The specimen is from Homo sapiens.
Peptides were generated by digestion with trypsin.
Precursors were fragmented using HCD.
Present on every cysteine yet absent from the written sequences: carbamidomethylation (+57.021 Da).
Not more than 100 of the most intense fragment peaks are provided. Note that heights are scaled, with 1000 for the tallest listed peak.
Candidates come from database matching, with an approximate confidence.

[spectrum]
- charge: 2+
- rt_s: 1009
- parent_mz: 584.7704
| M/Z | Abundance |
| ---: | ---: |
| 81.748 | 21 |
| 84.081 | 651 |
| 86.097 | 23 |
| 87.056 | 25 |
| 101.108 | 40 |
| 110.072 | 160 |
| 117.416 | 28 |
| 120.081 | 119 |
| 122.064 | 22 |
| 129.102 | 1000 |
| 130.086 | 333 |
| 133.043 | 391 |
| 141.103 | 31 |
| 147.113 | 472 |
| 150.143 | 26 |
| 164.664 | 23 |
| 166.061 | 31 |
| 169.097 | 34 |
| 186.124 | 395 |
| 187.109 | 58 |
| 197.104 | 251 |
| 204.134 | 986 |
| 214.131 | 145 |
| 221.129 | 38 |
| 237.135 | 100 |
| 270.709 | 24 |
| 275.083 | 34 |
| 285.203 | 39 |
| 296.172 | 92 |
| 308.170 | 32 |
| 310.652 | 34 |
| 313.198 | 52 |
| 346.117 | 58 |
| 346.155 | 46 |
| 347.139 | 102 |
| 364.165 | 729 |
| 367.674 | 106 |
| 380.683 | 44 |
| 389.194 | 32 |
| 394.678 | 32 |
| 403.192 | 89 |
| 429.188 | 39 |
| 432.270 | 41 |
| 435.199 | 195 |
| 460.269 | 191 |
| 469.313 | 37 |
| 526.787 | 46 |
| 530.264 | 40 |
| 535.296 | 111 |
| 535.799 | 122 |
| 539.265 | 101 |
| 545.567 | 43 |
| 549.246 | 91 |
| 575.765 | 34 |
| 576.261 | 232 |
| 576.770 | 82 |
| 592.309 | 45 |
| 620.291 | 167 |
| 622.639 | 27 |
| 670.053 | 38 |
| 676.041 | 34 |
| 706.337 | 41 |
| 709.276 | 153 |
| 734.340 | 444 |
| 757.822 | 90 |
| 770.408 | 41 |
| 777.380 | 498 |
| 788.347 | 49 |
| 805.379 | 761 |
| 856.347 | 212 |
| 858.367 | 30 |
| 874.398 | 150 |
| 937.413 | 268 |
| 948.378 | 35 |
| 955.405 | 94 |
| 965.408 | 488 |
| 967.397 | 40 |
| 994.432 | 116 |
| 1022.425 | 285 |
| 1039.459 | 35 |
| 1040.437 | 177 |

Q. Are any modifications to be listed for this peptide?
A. No modification to report.

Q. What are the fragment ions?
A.
- 84.081: imm K-NH3
- 87.056: imm N
- 101.108: imm K
- 120.081: imm F
- 129.102: y1-H2O
- 130.086: y1-NH3
- 133.043: imm C(cam)
- 147.113: y1
- 186.124: y2-H2O
- 187.109: y2-NH3
- 197.104: b2-NH3
- 204.134: y2
- 214.131: b2
- 275.083: internal-CN
- 285.203: a3
- 296.172: b3-NH3
- 310.652: b5^2+
- 313.198: b3
- 346.117: internal-CNA
- 346.155: y3-H2O
- 347.139: y3-NH3
- 364.165: y3
- 367.674: b6^2+
- 394.678: b7-NH3^2+
- 403.192: b7^2+
- 432.270: a4
- 435.199: y4
- 460.269: b4
- 549.246: y5
- 575.765: prec-H2O^2+
- 576.261: prec-NH3^2+
- 620.291: b5
- 709.276: y6
- 734.340: b6
- 777.380: a7
- 788.347: b7-NH3
- 805.379: b7
- 856.347: y7
- 937.413: a8
- 948.378: b8-NH3
- 955.405: y8
- 965.408: b8
- 994.432: a9
- 1022.425: b9

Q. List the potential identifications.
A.
1) GRVFCNACGK | 99%

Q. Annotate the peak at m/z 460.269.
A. The ion b4 accounts for m/z 460.269: the first 4 residues (GRVF), charge 1+.

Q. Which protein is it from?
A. Zinc finger protein basonuclin-2 (BNC2, Q6ZN30), residues 439 to 448.

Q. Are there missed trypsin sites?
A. The chain stayed uncut after R2, which makes 1.

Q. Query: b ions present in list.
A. b2, b3, b4, b5, b6, b7, b8 and b9.